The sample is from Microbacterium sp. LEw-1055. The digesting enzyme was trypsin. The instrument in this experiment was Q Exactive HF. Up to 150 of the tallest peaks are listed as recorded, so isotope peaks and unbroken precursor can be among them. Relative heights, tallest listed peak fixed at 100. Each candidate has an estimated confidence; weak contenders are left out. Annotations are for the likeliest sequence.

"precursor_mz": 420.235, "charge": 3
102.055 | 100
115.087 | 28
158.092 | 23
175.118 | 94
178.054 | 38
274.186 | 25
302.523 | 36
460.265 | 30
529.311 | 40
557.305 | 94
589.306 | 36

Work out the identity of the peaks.
y1 = 175.118, y2 = 274.186, y3 = 460.265, y4 = 589.306, b5 = 557.305, y1-NH3 = 158.092, a5 = 529.311, imm(E) = 102.055

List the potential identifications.
RLASELEWVR, probability 99%

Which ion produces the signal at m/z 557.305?
m/z 557.305, ion b5, the first 5 residues (RLASE), charge 1+.

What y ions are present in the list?
y1, y2, y3 and y4.